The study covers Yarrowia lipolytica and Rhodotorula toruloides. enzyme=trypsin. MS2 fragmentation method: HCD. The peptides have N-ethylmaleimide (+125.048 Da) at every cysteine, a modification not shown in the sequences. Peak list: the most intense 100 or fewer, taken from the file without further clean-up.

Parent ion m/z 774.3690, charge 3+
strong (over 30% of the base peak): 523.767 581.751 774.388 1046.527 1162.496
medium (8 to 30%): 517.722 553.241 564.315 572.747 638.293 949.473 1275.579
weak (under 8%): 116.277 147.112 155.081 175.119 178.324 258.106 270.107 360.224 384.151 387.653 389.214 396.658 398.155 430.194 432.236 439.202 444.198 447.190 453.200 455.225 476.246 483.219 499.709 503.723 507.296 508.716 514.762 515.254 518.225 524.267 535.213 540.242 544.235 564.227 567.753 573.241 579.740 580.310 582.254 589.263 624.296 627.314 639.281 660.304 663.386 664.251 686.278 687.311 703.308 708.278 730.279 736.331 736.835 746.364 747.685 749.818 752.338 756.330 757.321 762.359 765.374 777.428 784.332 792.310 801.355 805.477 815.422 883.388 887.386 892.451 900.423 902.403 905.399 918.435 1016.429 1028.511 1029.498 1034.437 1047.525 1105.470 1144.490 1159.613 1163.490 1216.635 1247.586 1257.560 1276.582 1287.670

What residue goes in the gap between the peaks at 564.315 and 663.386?
The distance between the peaks is 99.071, which fits the residue mass of valine (V), 99.068.

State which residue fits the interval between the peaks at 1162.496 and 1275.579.
Gap: 113.083 | Match: leucine or isoleucine (L/I) | Residue mass: 113.084

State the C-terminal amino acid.
The residue is lysine (K).

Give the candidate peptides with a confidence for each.
EMHHEQLEAGLPGDNVGFNVK
Conf.: very strong, 99%
Also possible: none in contention

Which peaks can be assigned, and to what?
147.112 (y1+), 360.224 (y3+), 507.296 (y4+), 564.315 (y5+), 663.386 (y6+), 777.428 (y7+), 389.214 (y7++), 892.451 (y8+), 949.473 (y9+), 1046.527 (y10+), 523.767 (y10++), 1159.613 (y11+), 580.310 (y11++), 1216.635 (y12+), 1287.670 (y13+), 535.213 (b4+), 664.251 (b5+), 792.310 (b6+), 396.658 (b6++), 905.399 (b7+), 453.200 (b7++), 1034.437 (b8+), 517.722 (b8++), 1105.470 (b9+), 553.241 (b9++), 1162.496 (b10+), 581.751 (b10++), 1275.579 (b11+), 638.293 (b11++), 1028.511 (y10-H2O+), 1029.498 (y10-NH3+), 514.762 (y10-H2O++), 515.254 (y10-NH3++), 387.653 (b6-H2O++), 887.386 (b7-H2O+), 444.198 (b7-H2O++), 1016.429 (b8-H2O+), 508.716 (b8-H2O++), 544.235 (b9-H2O++), 1144.490 (b10-H2O+), 572.747 (b10-H2O++), 573.241 (b10-NH3++), 1257.560 (b11-H2O+), 1247.586 (a11+), 155.081 (PG internal), 258.106 (EQ internal), 270.107 (PGD internal), 384.151 (PGDN internal), 483.219 (PGDNV internal), 540.242 (PGDNVG internal), 518.225 (b8++ isotope), 524.267 (y10++ isotope), 582.254 (b10++ isotope), 1047.525 (y10+ isotope), 1163.490 (b10+ isotope), 1276.582 (b11+ isotope)